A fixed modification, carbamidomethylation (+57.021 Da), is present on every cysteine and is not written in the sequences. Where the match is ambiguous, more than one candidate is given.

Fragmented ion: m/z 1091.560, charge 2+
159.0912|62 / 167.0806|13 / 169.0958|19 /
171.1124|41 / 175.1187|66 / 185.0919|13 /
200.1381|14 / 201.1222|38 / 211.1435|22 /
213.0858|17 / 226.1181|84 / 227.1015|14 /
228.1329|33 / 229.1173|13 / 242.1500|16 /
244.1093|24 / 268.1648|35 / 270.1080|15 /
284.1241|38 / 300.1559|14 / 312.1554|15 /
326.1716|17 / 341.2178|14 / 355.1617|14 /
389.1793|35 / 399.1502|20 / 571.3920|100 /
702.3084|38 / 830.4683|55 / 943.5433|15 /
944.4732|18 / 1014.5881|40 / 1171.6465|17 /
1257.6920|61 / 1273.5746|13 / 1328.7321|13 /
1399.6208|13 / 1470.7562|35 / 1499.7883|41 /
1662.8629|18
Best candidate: FFPQYGNAGWALGSN[Deamidated]GLLLR
Confidence: very strong, 98%
Molecular formula: C103H148N26O27
Calculated mass: 2181.1007 Da
Matched intensity: 58%
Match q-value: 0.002
Organism: Phaeodactylum tricornutum
Residues whose order the peaks leave open: P3-Q4, G6-N7, G9-W10, G13-N15, G16-L19
Marked peaks:
175.1187: y1
571.3920: y5
830.4683: y8
943.5433: y9
1014.5881: y10
1257.6920: y12
1328.7321: y13
1499.7883: y15
1662.8629: y16
944.4732: y18^2
171.1124: internal LG
226.1181: internal PQ
242.1500: internal ALG
244.1093: internal GW
389.1793: internal PQY
159.0912: imm. W

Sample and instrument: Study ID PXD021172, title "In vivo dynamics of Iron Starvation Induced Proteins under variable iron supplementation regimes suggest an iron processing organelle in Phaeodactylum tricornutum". This one is from Phaeodactylum tricornutum. Sample conditions: material: cells. Proteolytic enzyme: trypsin. The data come from Q Exactive Plus.